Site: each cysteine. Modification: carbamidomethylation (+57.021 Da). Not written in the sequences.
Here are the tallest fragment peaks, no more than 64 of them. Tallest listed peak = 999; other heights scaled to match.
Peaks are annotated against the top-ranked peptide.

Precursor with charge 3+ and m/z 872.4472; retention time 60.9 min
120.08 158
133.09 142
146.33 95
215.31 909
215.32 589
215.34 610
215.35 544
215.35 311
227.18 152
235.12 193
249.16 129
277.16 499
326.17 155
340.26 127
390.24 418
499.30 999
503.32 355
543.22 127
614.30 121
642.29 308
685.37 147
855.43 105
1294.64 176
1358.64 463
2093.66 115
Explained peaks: a2 249.16; b2 277.16; internal-PLD 326.17; internal-ILL 340.26; b3 390.24; y4 499.30; b4 503.32; internal-PLDCG 543.22; internal-PLDCGV 642.29; y6 685.37; y8-CH4SO 855.43; y12-CH4SO 1294.64; y12 1358.64
Peptide: LYILLPLDCGVPDNLSM[+15.9949]ADPNIR
Estimated confidence: 0.90
Precursor error: +2.4 ppm
Explained intensity: 50%
Bond coverage: 6 of 22
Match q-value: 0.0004
Protein: Stimulator of interferon genes protein (STING1, Q86WV6)
Organism: Homo sapiens
Observed mass: 2614.320 Da
Order not fixed by the main ion series: L1-Y2, L5-V11, P12-M17, A18-D19, P20-R23

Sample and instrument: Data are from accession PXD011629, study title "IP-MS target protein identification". Sample conditions: material: SDS-PAGE gel band of immunoprecipitate; treatment: immunoprecipitation with monoclonal antibody; extract: antibody pull-down, in-gel digest. Digest: trypsin. Fragmentation used: HCD.